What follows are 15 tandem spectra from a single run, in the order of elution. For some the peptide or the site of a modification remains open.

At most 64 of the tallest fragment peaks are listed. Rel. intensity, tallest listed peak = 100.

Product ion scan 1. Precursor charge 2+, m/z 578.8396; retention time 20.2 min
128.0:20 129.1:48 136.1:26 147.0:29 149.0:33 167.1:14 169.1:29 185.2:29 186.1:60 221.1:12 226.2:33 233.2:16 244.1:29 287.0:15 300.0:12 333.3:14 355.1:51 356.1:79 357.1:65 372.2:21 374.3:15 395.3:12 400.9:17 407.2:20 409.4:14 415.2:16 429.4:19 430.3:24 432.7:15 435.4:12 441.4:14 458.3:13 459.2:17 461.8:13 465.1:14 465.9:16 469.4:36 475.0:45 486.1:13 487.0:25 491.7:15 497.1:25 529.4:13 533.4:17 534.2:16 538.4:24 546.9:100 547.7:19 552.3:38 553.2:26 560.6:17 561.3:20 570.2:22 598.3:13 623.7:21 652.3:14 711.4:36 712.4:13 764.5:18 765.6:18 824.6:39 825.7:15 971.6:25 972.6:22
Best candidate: GQFLIEPKPK
ID confidence: 99%
Source protein: Xylose isomerase (xylA, B8I1T2) | Position in protein: 227-236
Annotated peaks: 129.1 is y1-H2O; 147.0 is y1; 169.1 is b2-NH3; 186.1 is b2; 226.2 is y2-H2O; 244.1 is y2; 333.3 is b3; 356.1 is y6^2; 372.2 is y3; 469.4 is y4; 598.3 is y5; 711.4 is y6; 712.4 is y6 13C; 824.6 is y7; 825.7 is y7 13C; 971.6 is y8

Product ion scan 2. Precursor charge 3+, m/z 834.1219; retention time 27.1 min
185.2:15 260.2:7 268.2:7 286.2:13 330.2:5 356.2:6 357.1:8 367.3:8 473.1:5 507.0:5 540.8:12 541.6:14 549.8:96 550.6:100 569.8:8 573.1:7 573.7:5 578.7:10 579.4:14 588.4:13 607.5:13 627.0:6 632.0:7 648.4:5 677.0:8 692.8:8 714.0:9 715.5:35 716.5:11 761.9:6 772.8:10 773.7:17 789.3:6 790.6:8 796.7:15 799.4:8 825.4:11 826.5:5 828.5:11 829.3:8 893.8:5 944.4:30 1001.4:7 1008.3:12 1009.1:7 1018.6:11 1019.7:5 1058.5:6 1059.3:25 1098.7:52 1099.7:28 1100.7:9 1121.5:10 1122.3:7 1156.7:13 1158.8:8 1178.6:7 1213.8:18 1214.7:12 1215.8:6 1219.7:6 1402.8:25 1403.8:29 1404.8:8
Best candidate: IATVTKTN(deam)GSVTIDPGTQPTKELK
ID confidence: 75%
Annotated peaks: 185.2 is b2; 260.2 is y2; 268.2 is b3-H2O; 286.2 is b3; 367.3 is b4-H2O; 549.8 is y10^2; 607.5 is y11^2; 715.5 is y6 or b7; 772.8 is y22^3; 796.7 is y23^3; 828.5 is parent-H2O^3; 944.4 is y18^2 or y8; 1008.3 is y19^2; 1058.5 is y20^2; 1098.7 is y10; 1099.7 is y10 13C; 1121.5 is b22^2; 1156.7 is b12-H2O; 1158.8 is y22^2; 1213.8 is y11; 1214.7 is y11 13C; 1402.8 is b14

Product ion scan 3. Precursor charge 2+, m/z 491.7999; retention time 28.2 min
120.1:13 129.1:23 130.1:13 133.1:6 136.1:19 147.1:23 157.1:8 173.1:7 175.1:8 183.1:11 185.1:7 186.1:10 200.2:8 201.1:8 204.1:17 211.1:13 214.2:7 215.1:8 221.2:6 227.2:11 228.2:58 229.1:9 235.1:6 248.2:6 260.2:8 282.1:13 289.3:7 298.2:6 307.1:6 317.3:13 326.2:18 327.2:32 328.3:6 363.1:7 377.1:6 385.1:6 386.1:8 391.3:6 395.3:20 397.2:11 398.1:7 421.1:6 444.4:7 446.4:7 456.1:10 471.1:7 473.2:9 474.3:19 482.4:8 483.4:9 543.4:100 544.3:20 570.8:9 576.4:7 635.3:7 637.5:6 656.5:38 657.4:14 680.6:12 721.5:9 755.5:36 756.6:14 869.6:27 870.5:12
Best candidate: INVIPEVAK
ID confidence: 99%
Source protein: Chaperonin GroEL (groEL, B8I5W0) | Position in protein: 418-426
Annotated peaks: 129.1 is y1-H2O; 147.1 is y1; 200.2 is a2 or y2-H2O; 211.1 is b2-NH3; 228.2 is b2; 317.3 is y3; 327.2 is b3; 446.4 is y4; 543.4 is y5; 544.3 is y5 13C; 656.5 is y6; 657.4 is y6 13C; 755.5 is y7; 756.6 is y7 13C; 869.6 is y8; 870.5 is y8 13C

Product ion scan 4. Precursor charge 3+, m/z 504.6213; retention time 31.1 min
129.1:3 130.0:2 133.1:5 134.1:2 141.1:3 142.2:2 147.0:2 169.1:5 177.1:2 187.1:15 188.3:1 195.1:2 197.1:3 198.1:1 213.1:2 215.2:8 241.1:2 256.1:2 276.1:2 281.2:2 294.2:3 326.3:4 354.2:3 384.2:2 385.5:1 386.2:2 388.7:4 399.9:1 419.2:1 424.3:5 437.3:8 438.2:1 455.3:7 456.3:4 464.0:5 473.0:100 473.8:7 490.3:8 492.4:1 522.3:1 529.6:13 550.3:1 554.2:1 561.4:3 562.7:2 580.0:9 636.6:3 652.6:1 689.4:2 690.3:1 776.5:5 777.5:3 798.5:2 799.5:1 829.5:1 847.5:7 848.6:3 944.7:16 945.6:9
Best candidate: E(-h2o)EITIPASKAPVFK
ID confidence: 60%
Other contenders: EE(-h2o)ITIPASKAPVFK (prob. 25%)
Source protein: Histone family protein DNA-binding protein (Ccel_2424, B8I5L8) | Position in protein: 67-80
Annotated peaks, taking the likeliest candidate: 241.1 is b2; 294.2 is y2; 326.3 is a3; 354.2 is b3; 424.3 is y8^2; 437.3 is b4-H2O; 438.2 is b4-H2O 13C; 455.3 is b4; 473.0 is y9^2; 490.3 is y4; 529.6 is y10^2; 561.4 is y5; 580.0 is y11^2; 636.6 is y12^2; 689.4 is y6; 690.3 is y6 13C; 776.5 is y7; 777.5 is y7 13C; 847.5 is y8; 848.6 is y8 13C; 944.7 is y9; 945.6 is y9 13C

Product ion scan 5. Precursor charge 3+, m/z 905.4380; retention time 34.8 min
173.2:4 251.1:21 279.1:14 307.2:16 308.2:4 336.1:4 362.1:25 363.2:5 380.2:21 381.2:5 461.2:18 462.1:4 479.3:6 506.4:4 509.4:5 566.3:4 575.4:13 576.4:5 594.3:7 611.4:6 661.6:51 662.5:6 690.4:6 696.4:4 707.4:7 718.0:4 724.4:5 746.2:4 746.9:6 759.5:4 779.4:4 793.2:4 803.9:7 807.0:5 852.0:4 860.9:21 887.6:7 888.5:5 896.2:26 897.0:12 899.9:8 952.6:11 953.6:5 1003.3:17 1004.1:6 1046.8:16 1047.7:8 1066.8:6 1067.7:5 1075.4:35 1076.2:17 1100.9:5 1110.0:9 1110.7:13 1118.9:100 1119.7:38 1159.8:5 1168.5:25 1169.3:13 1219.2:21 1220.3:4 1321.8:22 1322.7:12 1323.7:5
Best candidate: DYTVSGSTLANNGIPSQYRN(deam)GINSGK
ID confidence: 80%
Other contenders: DYTVSGSTLANNGIPSQYRNGIN(deam)SGK (prob. 10%)
Source protein: cellulase (Ccel_2017, B8I3M0) | Position in protein: 71-96
Annotated peaks, taking the likeliest candidate: 251.1 is a2; 279.1 is b2; 362.1 is b3-H2O; 363.2 is b3-H2O 13C; 380.2 is b3; 381.2 is b3 13C; 461.2 is b4-H2O; 462.1 is b4-H2O 13C; 479.3 is b4; 566.3 is b5; 575.4 is y6; 576.4 is y6 13C; 661.6 is y12^2; 690.4 is y7; 718.0 is y13^2; 860.9 is y16^2; 896.2 is y17^2; 952.6 is y18^2; 1003.3 is y19^2; 1046.8 is y20^2; 1075.4 is y21^2; 1118.9 is y22^2; 1168.5 is y23^2; 1321.8 is y12; 1322.7 is y12 13C

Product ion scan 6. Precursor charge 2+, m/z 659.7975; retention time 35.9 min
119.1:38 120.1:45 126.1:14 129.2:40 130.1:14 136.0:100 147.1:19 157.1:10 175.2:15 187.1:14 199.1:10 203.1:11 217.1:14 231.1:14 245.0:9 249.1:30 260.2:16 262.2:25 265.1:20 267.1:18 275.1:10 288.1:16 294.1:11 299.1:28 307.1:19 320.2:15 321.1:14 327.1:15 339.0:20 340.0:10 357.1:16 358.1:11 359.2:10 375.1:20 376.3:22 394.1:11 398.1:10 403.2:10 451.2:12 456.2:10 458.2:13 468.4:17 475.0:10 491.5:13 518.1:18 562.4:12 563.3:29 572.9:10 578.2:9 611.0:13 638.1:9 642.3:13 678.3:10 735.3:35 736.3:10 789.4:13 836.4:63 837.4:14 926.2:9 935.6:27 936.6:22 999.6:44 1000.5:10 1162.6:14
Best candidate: GVYYTGDMAWR
ID confidence: 99%
Source protein: AMP-dependent synthetase and ligase (Ccel_0494, B8I6I4) | Position in protein: 424-434
Annotated peaks: 129.2 is a2; 136.0 is immonium Y; 157.1 is b2; 175.2 is y1; 320.2 is b3; 563.3 is y4; 678.3 is y5; 735.3 is y6; 736.3 is y6 13C; 836.4 is y7; 837.4 is y7 13C; 999.6 is y8; 1000.5 is y8 13C; 1162.6 is y9

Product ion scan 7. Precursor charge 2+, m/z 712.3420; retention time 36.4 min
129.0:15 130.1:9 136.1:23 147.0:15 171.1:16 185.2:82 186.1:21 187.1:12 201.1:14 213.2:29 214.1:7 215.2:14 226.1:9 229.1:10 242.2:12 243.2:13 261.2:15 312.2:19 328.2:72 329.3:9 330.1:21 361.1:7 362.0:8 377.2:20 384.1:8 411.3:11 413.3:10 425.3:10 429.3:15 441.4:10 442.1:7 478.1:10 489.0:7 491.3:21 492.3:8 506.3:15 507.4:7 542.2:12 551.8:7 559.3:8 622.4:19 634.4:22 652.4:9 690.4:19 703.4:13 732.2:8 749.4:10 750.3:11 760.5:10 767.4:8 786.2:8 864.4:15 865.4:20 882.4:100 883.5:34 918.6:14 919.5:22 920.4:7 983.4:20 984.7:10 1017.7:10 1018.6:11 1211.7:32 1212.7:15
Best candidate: IVDLTPYMNKDD
ID confidence: 99%
Source protein: Extracellular solute-binding protein family 1 (Ccel_1133, B8HZZ0) | Position in protein: 133-144
Annotated peaks: 136.1 is immonium Y; 185.2 is a2; 213.2 is b2; 328.2 is b3; 377.2 is y3; 384.1 is y6-H2O^2; 413.3 is a4; 441.4 is b4; 442.1 is y7^2; 491.3 is y4; 492.3 is y4 13C; 542.2 is b5; 622.4 is y5; 703.4 is parent-H2O^2; 767.4 is y6-H2O; 864.4 is y7-H2O; 865.4 is y7-NH3; 882.4 is y7; 883.5 is y7 13C; 983.4 is y8; 1211.7 is y10; 1212.7 is y10 13C

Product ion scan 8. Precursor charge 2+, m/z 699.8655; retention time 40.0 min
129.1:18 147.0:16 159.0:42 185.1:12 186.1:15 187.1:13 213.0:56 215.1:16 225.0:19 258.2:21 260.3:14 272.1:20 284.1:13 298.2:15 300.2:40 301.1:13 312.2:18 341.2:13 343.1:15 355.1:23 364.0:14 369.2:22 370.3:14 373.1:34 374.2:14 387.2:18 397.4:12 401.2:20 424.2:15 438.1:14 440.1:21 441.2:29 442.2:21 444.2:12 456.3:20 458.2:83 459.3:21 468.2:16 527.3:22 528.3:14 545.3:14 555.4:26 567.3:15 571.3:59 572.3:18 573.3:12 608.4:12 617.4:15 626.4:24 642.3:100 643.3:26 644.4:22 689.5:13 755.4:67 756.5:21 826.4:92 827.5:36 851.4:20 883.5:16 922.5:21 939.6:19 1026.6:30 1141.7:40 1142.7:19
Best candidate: TGVDSLAIAIGTSHG
ID confidence: 99%
Source protein: Fructose-bisphosphate aldolase (Ccel_2222, B8I4R0) | Position in protein: 167-181
Annotated peaks: 159.0 is b2; 213.0 is y2; 258.2 is b3; 300.2 is y3; 373.1 is b4; 401.2 is y4; 458.2 is y5; 459.3 is y5 13C; 545.3 is a6; 555.4 is b6-H2O; 571.3 is y6; 572.3 is y6 13C; 573.3 is b6; 626.4 is b7-H2O; 642.3 is y7; 643.3 is y7 13C; 755.4 is y8; 756.5 is y8 13C; 826.4 is y9; 827.5 is y9 13C; 939.6 is y10; 1026.6 is y11; 1141.7 is y12; 1142.7 is y12 13C

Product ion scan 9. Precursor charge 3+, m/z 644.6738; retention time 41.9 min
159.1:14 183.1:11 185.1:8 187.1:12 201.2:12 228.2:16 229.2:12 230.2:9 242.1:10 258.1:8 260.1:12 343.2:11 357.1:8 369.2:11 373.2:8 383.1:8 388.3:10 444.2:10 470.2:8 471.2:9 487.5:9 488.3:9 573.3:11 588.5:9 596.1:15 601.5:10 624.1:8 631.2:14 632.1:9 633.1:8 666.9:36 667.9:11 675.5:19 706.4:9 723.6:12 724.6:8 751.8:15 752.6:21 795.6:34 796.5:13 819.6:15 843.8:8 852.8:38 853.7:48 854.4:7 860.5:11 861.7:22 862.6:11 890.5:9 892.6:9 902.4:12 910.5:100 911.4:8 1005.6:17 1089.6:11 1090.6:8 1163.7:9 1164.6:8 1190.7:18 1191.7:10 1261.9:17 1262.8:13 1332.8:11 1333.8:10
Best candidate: INDSGLAATDLWSAQ(deam)KIK
ID confidence: 95%
Source protein: Major tropism determinant N-terminal domain-containing protein (Ccel_1095, B8HZV4) | Position in protein: 151-168
Annotated peaks: 159.1 is immonium W; 228.2 is b2; 260.1 is y2; 343.2 is b3; 388.3 is y3; 470.2 is b5-NH3; 588.5 is y5; 596.1 is y10^2; 666.9 is y12^2; 675.5 is y6; 723.6 is y13^2; 795.6 is y15^2; 852.8 is y16^2; 861.7 is y7; 862.6 is y7 13C; 1089.6 is y9; 1090.6 is y9 13C; 1190.7 is y10; 1191.7 is y10 13C; 1261.9 is y11; 1262.8 is y11 13C; 1332.8 is y12; 1333.8 is y12 13C

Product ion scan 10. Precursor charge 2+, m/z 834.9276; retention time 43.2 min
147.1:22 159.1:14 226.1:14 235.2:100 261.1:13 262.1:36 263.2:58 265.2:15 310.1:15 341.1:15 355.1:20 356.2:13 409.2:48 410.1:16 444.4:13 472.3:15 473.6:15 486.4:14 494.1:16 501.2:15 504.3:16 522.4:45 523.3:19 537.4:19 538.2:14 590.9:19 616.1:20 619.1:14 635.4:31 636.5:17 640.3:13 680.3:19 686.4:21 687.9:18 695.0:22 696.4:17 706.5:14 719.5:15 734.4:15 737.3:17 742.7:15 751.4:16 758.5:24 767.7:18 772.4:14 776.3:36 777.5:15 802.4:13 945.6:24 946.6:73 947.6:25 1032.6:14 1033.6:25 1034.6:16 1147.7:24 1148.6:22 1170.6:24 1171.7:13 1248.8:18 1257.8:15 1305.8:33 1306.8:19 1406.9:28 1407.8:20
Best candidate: VYTGTNSPN(deam)VLLFDK
ID confidence: 90%
Other contenders: VYTGTN(deam)SPNVLLFDK (prob. 10%)
Source protein: Uncharacterized protein (Ccel_0835, B8I8H9) | Position in protein: 172-186
Annotated peaks, taking the likeliest candidate: 147.1 is y1; 235.2 is a2; 262.1 is y2; 263.2 is b2; 409.2 is y3; 410.1 is y3 13C; 504.3 is b5-H2O; 522.4 is y4; 523.3 is y4 13C; 635.4 is y5; 734.4 is y6; 802.4 is b8-H2O; 946.6 is y8; 947.6 is y8 13C; 1033.6 is y9; 1034.6 is y9 13C; 1147.7 is y10 or b11; 1248.8 is y11; 1305.8 is y12; 1306.8 is y12 13C; 1406.9 is y13

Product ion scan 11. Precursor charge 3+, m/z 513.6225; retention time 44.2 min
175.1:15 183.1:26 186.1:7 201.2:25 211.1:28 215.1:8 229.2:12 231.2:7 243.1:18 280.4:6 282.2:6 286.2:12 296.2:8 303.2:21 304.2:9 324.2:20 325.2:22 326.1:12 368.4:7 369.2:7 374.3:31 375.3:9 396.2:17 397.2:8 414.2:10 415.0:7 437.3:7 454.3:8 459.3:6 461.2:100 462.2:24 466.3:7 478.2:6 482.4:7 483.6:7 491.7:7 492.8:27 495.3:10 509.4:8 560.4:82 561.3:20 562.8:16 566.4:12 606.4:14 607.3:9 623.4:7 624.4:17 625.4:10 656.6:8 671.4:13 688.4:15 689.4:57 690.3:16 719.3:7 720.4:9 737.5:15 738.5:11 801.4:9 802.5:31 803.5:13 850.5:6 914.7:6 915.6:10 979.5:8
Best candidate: EVNAPLILQ(deam)VSAGAR
ID confidence: 99%
Source protein: Fructose-bisphosphate aldolase (Ccel_2222, B8I4R0) | Position in protein: 40-54
Annotated peaks: 175.1 is y1; 201.2 is a2; 211.1 is b2-H2O; 229.2 is b2; 231.2 is y5^2; 286.2 is y3-NH3; 303.2 is y3; 325.2 is b3-H2O; 369.2 is b7^2; 374.3 is y4; 375.3 is y4 13C; 396.2 is b4-H2O; 414.2 is b4; 461.2 is y5; 462.2 is y5 13C; 560.4 is y6; 561.3 is y6 13C; 606.4 is b6-H2O; 624.4 is b6; 671.4 is y7-H2O; 689.4 is y7; 690.3 is y7 13C; 737.5 is b7; 802.5 is y8; 803.5 is y8 13C; 850.5 is b8; 915.6 is y9; 979.5 is b9

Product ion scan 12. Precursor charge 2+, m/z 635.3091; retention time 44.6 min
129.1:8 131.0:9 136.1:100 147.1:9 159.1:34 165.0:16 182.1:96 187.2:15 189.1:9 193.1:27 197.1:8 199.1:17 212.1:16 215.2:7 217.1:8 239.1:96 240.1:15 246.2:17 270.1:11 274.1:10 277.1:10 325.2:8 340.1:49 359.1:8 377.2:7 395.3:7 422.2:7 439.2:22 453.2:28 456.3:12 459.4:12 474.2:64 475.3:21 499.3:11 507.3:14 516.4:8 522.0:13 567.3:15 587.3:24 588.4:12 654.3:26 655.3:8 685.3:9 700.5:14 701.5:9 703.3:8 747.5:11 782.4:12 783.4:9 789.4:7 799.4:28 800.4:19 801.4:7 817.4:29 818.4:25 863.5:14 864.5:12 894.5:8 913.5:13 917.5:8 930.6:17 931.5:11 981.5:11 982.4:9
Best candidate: NPNIQSYITGY
ID confidence: 98%
Source protein: Glucanase (Ccel_0732, B8I7V4) | Position in protein: 713-723
Annotated peaks: 136.1 is immonium Y; 182.1 is y1; 212.1 is b2; 239.1 is y2; 340.1 is y3; 422.2 is b4-NH3; 439.2 is b4; 453.2 is y4; 567.3 is b5; 654.3 is b6; 655.3 is b6 13C; 685.3 is y6-H2O; 703.3 is y6; 789.4 is a7; 799.4 is b7-H2O; 817.4 is b7; 913.5 is b8-NH3; 930.6 is b8; 931.5 is b8 13C

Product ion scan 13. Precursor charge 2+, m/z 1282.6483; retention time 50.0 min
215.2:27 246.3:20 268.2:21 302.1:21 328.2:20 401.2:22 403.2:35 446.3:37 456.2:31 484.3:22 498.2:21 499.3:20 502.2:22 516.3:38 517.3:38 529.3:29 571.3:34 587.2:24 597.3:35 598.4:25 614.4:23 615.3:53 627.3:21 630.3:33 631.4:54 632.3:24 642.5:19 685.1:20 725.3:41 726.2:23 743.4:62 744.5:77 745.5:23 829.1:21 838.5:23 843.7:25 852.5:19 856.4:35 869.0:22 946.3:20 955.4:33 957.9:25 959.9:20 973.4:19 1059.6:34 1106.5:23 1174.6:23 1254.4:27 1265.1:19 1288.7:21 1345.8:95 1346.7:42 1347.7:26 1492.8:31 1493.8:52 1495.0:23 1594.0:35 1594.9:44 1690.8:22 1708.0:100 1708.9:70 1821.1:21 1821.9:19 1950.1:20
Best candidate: LTADDVQINTFGNDSEVLNASIVK selected as M+1
ID confidence: 98%
Source protein: S-layer domain protein (Ccel_3397, B8I1Q0) | Position in protein: 250-273
Annotated peaks: 215.2 is b2; 246.3 is y2; 268.2 is b3-H2O; 401.2 is b4; 446.3 is y4; 498.2 is b5-H2O; 516.3 is b5; 597.3 is b6-H2O; 614.4 is y6-NH3; 615.3 is b6; 631.4 is y6; 632.3 is y6 13C; 725.3 is b7-H2O; 726.2 is b7-H2O 13C; 743.4 is b7; 744.5 is y7; 745.5 is y7 13C; 838.5 is b8-H2O; 843.7 is y8; 856.4 is b8; 1059.6 is y10; 1174.6 is y11; 1288.7 is y12; 1345.8 is y13; 1346.7 is y13 13C; 1492.8 is y14; 1594.0 is y15; 1594.9 is y15 13C; 1690.8 is y16-NH3; 1708.0 is y16; 1708.9 is y16 13C; 1821.1 is y17; 1821.9 is y17 13C

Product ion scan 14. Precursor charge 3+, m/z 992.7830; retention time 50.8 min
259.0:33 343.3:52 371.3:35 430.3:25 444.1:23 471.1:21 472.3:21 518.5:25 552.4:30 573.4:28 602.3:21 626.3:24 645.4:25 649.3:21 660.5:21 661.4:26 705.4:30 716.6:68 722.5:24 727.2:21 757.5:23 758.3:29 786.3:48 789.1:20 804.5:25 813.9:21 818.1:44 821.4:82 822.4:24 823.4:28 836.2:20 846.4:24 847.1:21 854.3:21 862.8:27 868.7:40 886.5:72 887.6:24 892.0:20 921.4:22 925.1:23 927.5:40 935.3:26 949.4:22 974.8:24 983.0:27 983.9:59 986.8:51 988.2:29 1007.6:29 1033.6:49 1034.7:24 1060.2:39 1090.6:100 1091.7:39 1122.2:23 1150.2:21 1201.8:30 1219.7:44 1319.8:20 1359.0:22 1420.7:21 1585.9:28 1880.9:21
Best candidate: EEFTTNVWDFNDGTTQGFGINGDSPVK selected as M+1
ID confidence: 99%
Source protein: cellulase (Ccel_0428, B8I5Z4) | Position in protein: 384-410
Annotated peaks: 259.0 is b2; 343.3 is y3; 430.3 is y4; 444.1 is y9^2; 602.3 is y6; 660.5 is y13^2; 705.4 is b6-NH3; 716.6 is y7; 722.5 is b6; 804.5 is b7-NH3; 821.4 is b7; 822.4 is b7 13C; 854.3 is y17^2; 886.5 is y9; 887.6 is y9 13C; 927.5 is y18^2; 986.8 is parent-H2O^3; 1007.6 is b8; 1033.6 is y10; 1034.7 is y10 13C; 1090.6 is y11; 1091.7 is y11 13C; 1319.8 is y13; 1420.7 is y14

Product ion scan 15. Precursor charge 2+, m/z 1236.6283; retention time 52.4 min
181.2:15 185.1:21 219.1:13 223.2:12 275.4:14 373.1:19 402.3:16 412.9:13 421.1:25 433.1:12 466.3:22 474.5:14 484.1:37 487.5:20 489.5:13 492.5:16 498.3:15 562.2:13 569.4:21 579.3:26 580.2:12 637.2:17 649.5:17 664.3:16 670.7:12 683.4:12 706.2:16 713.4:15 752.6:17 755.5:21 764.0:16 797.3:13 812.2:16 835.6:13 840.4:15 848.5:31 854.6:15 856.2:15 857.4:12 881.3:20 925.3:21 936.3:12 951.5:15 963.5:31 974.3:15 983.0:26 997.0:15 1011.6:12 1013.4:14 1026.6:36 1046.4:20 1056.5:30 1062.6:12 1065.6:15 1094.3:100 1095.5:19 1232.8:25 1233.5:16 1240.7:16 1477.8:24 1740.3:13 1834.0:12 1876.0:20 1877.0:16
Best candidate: SPTPTIGDINEDGLVDALDFAALK
ID confidence: 90%
Source protein: cellulase (Ccel_1207, B8I0I9) | Position in protein: 806-829
Annotated peaks: 185.1 is b2; 402.3 is y4; 466.3 is b5-H2O; 484.1 is b5; 569.4 is a6; 579.3 is b6-H2O; 580.2 is b6-H2O 13C; 664.3 is y6; 848.5 is y8; 963.5 is y9; 1062.6 is y10; 1094.3 is y21^2; 1232.8 is y12; 1240.7 is b12; 1876.0 is y18; 1877.0 is y18 13C

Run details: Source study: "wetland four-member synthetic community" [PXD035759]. Sample conditions: organism: Ruminiclostridium cellulolyticum + Desulfovibrio vulgaris + Methanospirillum hungatei + Methanosaeta concilii; strain: H10 + Hildenborough + JF-1 + GP6; material: cells (quad-culture cell pellet); medium: modified VM medium with 10 g/L cellulose. The sample was digested using trypsin. Instrument: LTQ Orbitrap Elite (fragmentation by HCD). Fragments were measured at unit resolution, so match them within 0.5 m/z.